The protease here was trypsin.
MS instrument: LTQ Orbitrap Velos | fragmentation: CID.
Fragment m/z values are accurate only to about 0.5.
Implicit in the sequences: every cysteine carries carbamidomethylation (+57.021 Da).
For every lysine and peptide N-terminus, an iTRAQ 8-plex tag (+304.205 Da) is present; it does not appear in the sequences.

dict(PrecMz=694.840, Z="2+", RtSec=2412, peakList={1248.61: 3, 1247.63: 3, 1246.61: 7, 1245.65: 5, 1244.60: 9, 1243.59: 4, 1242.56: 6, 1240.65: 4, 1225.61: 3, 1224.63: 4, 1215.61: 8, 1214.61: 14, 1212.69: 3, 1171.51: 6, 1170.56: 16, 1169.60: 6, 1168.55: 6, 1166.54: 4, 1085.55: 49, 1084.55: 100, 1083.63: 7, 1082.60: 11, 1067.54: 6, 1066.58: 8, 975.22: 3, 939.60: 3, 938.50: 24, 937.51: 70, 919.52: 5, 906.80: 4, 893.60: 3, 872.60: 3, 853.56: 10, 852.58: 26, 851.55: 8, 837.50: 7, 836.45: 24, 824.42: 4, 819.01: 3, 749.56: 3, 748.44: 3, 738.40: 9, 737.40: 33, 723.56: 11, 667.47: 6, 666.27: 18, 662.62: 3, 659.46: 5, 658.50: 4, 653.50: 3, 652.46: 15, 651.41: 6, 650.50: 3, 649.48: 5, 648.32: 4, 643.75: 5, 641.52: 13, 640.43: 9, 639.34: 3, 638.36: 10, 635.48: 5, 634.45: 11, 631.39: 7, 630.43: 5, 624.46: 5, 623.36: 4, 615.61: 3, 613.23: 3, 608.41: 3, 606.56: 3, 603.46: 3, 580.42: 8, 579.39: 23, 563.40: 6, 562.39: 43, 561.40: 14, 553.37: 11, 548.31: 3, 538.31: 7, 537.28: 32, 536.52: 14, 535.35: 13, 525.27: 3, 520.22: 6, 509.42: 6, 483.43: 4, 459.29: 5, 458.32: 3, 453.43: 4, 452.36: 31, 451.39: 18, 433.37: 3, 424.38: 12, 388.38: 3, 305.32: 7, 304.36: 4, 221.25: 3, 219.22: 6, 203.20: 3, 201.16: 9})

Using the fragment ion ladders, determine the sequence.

Precursor m/z 694.840 at 2+ works out to 1387.665 Da neutral mass.

Here is the y series, read from the C-terminus and starting from water plus a proton (19.018):
y? 537.28: +518.26 = an unread stretch
y? 666.27: +128.99 = E
y? 737.40: +71.13 = A
y? 836.45: +99.05 = V
y? 937.51: +101.06 = T
Last y ion to MH+: 451.16 = F with the terminal +304.21

b fragments, read from the N-terminus, starting with one proton (1.007):
b1 452.36: +451.35 = F with the terminal +304.21
b2 553.37: +101.01 = T
b3 652.46: +99.09 = V
b4 723.56: +71.10 = A
b5 852.58: +129.02 = E
b6 939.60: +87.02 = S
b8 1214.61: +275.01 = a gap that may be C(+57.02) + D, or F + Q, or M(+15.99) + Q (this step gives no order)
Final b -> MH+ less water: 156.05 = R

So far the sequence reads FTVAES[275.01]R, with masses in place of the unread parts.

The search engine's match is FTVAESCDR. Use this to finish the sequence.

C(cam)D weighs 275.058, for the gap of 275.01.
The whole peptide comes to 1387.671 Da, against 1387.665 measured.

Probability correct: 0.99
Assignments: 937.51 y8, 737.40 y6, 537.28 y4, 452.36 b1, 852.58 b5, 836.45 y7, 938.50 y8 M+1, 666.27 y5, 652.46 b3, 1214.61 b8, 535.35 b2-H2O, 424.38 a1, 634.45 b3-H2O, 553.37 b2, 723.56 b4, 853.56 b5 M+1, 738.40 y6 M+1, 1215.61 b8 M+1, 837.50 y7 M+1, 538.31 y4 M+1, 520.22 y4-NH3, 624.46 a3, 919.52 y8-H2O, 453.43 b1 M+1, 648.32 y5-H2O, 939.60 b6, 653.50 b3 M+1